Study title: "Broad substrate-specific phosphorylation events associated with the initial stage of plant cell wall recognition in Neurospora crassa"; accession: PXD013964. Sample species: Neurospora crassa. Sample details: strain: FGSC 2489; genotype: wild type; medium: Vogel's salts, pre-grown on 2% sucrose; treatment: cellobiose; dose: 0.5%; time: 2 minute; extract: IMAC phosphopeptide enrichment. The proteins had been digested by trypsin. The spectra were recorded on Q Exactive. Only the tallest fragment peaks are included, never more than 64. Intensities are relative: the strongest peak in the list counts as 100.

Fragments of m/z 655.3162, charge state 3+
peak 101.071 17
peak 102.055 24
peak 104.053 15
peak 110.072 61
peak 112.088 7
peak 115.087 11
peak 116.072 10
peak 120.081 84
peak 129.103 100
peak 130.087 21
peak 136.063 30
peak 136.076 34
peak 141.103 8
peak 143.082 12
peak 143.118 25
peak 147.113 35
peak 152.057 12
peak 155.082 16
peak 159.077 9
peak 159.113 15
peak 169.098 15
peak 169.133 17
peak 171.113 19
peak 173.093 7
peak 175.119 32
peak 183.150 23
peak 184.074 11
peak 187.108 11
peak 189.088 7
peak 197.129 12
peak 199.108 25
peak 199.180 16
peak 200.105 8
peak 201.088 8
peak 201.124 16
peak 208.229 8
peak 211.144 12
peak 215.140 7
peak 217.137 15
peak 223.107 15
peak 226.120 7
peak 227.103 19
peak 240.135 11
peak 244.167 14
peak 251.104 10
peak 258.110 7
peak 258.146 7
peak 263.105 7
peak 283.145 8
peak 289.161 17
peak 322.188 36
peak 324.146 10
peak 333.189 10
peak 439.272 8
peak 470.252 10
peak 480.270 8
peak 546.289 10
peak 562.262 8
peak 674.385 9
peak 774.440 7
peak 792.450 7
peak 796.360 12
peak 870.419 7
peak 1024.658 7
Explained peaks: 147.113 is y1, 546.289 is y5, 674.385 is y6, 211.144 is b2, 129.103 is y1-H2O, 130.087 is y1-NH3, 258.146 is y2-NH3, 183.150 is a2, 101.071 is imm. Q, 102.055 is imm. E, 104.053 is imm. M, 120.081 is imm. F
Call: LPEFDAEMEEVKAEAQK
Est. probability: 90%
PTMs: none
Molecular formula: C85H134N20O31S
Theoretical neutral mass: 1962.9245 Da
Explained intensity: 33%
Cleavages seen: 4 of 16
Order taken from the database: L1-P2, E3-V11, A13-Q16